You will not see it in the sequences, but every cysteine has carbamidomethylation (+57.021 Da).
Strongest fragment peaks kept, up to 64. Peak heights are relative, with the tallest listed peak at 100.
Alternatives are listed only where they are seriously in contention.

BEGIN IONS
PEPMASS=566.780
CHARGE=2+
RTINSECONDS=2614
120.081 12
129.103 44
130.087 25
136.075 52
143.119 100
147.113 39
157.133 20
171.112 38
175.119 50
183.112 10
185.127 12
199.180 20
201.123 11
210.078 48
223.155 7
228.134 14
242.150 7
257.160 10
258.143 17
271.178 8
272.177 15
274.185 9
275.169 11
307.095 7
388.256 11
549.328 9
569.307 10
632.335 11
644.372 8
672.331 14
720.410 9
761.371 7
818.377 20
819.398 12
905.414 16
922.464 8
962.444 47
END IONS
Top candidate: GLGSGEDELQK, 0.90
Formula: C46H77N13O20 | Calculated monoisotopic mass: 1131.5408 Da | Explained intensity: 54% | Bonds covered: 8 of 10 | From protein: E3 ubiquitin-protein ligase TRIM47 (Trim47, A6HKU0) | Precursor neutral mass: 1131.545 Da
Marked peaks:
129.103	y_1-H2O
130.087	y_1-NH3
143.119	a_2
147.113	y_1
171.112	b_2
228.134	b_3
242.150	internal LQ
257.160	y_2-H2O
258.143	y_2-NH3
275.169	y_2
388.256	y_3
632.335	y_5
761.371	y_6
818.377	y_7
905.414	y_8
962.444	y_9

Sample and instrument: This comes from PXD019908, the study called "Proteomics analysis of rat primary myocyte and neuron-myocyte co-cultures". Sample source (organism): Rattus norvegicus. The proteins underwent trypsin digestion. Instrument: Q Exactive.